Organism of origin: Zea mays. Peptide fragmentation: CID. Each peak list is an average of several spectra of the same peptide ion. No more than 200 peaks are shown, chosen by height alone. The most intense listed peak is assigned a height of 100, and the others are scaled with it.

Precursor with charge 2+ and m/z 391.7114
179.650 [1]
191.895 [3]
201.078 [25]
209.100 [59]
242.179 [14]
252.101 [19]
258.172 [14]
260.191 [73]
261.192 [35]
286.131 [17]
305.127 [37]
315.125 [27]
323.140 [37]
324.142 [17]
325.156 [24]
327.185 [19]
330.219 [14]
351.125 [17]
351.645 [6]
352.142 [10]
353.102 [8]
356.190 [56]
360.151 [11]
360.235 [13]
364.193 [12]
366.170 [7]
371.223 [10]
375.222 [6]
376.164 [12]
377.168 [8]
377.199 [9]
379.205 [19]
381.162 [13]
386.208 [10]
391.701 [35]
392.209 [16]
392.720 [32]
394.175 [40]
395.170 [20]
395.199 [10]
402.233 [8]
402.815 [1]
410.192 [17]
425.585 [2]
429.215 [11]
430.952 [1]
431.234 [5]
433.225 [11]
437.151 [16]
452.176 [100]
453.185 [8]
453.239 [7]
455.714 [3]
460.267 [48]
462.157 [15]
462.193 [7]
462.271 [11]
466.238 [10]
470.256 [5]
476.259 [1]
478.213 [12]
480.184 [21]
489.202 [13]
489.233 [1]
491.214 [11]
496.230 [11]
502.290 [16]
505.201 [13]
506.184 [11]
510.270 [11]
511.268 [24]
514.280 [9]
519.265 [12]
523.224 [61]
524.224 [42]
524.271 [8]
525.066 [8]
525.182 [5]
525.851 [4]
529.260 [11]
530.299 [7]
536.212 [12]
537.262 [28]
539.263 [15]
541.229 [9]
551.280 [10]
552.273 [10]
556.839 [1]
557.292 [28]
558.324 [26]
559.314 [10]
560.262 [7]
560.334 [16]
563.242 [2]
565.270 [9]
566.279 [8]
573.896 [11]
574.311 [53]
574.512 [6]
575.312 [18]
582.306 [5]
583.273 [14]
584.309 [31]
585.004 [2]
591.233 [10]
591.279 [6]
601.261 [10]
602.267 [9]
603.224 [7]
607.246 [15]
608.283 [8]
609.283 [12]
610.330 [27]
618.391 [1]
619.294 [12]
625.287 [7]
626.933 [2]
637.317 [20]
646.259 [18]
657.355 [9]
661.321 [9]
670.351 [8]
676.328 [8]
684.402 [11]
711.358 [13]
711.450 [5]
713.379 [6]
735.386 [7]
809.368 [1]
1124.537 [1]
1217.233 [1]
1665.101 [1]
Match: AHNAELK - almost certain
Mods: none
Molecular formula: C33H55N11O11
Theoretical neutral mass: 781.4083 Da
Matched intensity: 42%
Bond coverage: 5 of 6
Order not fixed by the main ion series: L6-K7
Peak assignments:
  260.191 y2
  460.267 y4
  574.311 y5
  711.358 y6
  356.190 y6^2
  209.100 b2
  323.140 b3
  394.175 b4
  523.224 b5
  242.179 y2-18
  371.223 y3-18
  557.292 y5-17
  305.127 b3-18
  376.164 b4-18
  505.201 b5-18
  506.184 b5-17
  619.294 b6-17
  391.701 prec^2
  315.125 internal-NAE
  452.176 internal-HNAE
  324.142 b3 13C
  392.209 prec^2 13C
  453.185 internal-HNAE 13C
  524.224 b5 13C
  575.312 y5 13C